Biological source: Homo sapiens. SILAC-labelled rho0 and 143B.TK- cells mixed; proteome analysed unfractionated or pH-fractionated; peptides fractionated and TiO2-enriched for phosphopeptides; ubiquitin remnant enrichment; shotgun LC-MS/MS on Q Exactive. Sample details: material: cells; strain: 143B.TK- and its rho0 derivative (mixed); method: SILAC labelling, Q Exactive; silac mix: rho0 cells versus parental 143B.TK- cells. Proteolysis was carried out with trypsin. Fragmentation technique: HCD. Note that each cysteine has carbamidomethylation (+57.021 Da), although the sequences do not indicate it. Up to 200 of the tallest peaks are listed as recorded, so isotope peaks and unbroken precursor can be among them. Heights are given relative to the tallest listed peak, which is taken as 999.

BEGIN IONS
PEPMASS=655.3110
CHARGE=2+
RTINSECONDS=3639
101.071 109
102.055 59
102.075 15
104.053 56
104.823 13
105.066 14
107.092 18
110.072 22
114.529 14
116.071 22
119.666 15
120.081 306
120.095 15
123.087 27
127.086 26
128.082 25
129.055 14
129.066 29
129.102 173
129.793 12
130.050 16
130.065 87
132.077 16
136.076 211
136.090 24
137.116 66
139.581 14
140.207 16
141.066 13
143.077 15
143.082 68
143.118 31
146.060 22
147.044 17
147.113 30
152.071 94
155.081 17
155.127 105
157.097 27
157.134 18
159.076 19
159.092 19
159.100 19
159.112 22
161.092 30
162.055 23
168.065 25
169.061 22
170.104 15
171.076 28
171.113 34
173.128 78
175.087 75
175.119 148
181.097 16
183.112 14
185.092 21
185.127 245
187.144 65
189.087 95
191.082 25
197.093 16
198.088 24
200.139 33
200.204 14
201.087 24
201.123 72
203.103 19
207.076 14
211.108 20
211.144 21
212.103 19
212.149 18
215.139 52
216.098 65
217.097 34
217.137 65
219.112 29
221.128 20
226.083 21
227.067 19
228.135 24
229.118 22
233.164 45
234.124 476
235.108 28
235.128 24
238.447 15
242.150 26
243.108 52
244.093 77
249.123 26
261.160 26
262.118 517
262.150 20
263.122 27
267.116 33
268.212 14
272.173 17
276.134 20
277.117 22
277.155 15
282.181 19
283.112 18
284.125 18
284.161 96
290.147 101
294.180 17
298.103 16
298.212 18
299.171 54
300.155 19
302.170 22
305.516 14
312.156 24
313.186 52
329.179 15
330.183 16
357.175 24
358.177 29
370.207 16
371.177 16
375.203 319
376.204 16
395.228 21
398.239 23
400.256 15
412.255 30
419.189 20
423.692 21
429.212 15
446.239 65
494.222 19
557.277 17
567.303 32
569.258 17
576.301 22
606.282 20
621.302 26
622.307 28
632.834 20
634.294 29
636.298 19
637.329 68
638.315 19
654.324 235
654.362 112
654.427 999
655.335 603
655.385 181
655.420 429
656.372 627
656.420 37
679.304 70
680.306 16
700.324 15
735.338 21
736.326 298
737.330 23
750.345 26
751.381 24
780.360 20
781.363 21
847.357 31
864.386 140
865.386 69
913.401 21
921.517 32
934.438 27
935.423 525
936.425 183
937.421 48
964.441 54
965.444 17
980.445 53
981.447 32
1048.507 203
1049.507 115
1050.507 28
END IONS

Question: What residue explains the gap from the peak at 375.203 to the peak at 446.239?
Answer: The spacing comes out at 71.036. That corresponds to alanine (A), residue mass 71.037.

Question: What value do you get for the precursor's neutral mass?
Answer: That works out to 1308.607 Da: (m/z − 1.00728) × 2.

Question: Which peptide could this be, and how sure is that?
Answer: NFIAQGPYEN[Deamidated]R (near certain)

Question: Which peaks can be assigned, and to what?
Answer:
  175.119 y1
  290.147 y2
  419.189 y3
  679.304 y5
  736.326 y6
  864.386 y7
  935.423 y8
  1048.507 y9
  262.118 b2
  375.203 b3
  446.239 b4
  847.357 y7-NH3
  423.692 y7-H2O++
  358.177 b3-NH3
  429.212 b4-NH3
  557.277 b5-NH3
  234.124 a2
  127.086 internal GP-CO
  155.081 internal GP
  157.134 internal IA-CO
  185.127 internal IA
  233.164 internal FI-CO
  261.160 internal FI
  313.186 internal IAQ
  370.207 internal IAQG
  101.071 immonium Q
  102.055 immonium E
  120.081 immonium F
  136.076 immonium Y
  102.075 immonium Q M+1
  235.128 a2 M+1
  263.122 b2 M+1
  376.204 b3 M+1
  680.306 y5 M+1
  737.330 y6 M+1
  865.386 y7 M+1
  936.425 y8 M+1
  937.421 y8 M+2
  1049.507 y9 M+1
  1050.507 y9 M+2

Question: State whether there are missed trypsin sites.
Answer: No missed cleavages.

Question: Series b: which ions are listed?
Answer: b2, b3 and b4.

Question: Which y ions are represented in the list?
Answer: y1, y2, y3, y5, y6, y7, y8 and y9.

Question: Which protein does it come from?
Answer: V-type proton ATPase subunit B, brain isoform (ATP6V1B2, P21281), residues 461 to 471.